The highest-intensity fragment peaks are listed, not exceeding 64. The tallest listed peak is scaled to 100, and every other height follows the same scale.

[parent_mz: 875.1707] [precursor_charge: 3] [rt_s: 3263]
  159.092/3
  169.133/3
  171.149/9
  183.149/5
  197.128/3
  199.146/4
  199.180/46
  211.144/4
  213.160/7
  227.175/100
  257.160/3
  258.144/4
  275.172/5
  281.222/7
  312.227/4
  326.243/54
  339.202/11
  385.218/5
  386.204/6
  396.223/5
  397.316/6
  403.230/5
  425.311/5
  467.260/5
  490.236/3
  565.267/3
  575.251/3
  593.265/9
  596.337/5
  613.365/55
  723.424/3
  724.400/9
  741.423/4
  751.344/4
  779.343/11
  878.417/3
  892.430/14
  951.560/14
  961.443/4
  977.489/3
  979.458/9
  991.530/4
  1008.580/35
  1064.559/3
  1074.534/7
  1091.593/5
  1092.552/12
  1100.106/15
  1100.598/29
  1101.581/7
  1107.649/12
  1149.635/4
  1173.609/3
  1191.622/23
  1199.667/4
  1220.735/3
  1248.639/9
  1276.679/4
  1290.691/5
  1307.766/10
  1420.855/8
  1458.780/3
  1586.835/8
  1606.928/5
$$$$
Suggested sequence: LLVVPVDGSHWLSLVGPLQPLQQK [secure, 99%]
PTMs: none
Formula: C123H199N31O32
Calculated mass: 2622.4897 Da
Precursor error: +0.2 ppm
Bonds covered: 14 of 23
Taxon: Bos taurus
Measured neutral mass: 2622.490 Da
What each peak is:
mz,ion
159.092,W immonium
169.133,int(VP-CO)
171.149,int(VV-CO)
183.149,int(PL-CO)
197.128,int(VP)
199.146,int(VV)
199.180,a2
211.144,int(PL)
213.160,int(LV)
227.175,b2
257.160,y2-H2O
258.144,y2-NH3
275.172,y2
312.227,int(LVV)
326.243,b3
339.202,int(PLQ)
385.218,y3-H2O
386.204,y3-NH3
396.223,int(GPLQ)
397.316,a4
403.230,y3
425.311,b4
467.260,int(QPLQ)
593.265,int(PVDGSH)
596.337,y5-NH3
613.365,y5
724.400,y6-NH3
741.423,y6
951.560,y8
1008.580,y9
1091.593,y20-NH3^2+
1100.106,y20^2+
1100.598,y20^2+ M+1
1107.649,y10
1149.635,y21^2+
1220.735,y11
1307.766,y12
1420.855,y13
1606.928,y14

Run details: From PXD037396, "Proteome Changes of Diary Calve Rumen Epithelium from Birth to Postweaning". The sample was obtained from Bos taurus. The sample: strain: Holstein; material: rumen epithelium. For digestion, trypsin was used. Run on Q Exactive HF, fragmented with HCD.